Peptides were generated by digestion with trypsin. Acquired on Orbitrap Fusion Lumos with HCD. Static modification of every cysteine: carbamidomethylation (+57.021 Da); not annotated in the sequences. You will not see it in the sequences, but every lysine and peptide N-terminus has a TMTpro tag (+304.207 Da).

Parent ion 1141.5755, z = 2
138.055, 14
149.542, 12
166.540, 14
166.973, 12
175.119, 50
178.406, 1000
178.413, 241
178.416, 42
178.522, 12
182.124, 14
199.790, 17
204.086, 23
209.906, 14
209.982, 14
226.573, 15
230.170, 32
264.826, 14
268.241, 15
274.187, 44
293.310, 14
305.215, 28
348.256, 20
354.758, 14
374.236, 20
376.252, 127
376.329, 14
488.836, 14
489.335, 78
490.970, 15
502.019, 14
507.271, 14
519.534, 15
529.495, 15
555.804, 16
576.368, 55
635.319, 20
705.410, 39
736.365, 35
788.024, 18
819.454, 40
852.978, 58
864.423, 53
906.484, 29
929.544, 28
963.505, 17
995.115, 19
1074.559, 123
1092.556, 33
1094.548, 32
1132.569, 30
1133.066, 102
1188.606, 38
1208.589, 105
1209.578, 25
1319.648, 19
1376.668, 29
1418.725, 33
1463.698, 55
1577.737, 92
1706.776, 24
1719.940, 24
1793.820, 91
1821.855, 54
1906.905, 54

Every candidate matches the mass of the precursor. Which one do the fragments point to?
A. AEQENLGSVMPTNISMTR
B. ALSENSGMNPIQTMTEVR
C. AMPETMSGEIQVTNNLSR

Option B. Matched b and y ions: 3 for A, 24 for B and 3 for C.

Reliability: 0.99
Marked peaks: 175.119 y1; 274.187 y2; 305.215 tag ion; 348.256 a1; 376.252 b1; 489.335 b2; 576.368 b3; 635.319 y5; 705.410 b4; 736.365 y6; 819.454 b5; 864.423 y7; 906.484 b6; 963.505 b7; 1074.559 y9; 1094.548 b8; 1132.569 precursor-H2O 2+; 1133.066 precursor-NH3 2+; 1188.606 y10; 1208.589 b9; 1319.648 y11; 1376.668 y12; 1418.725 b11; 1463.698 y13; 1577.737 y14; 1706.776 y15; 1793.820 y16; 1906.905 y17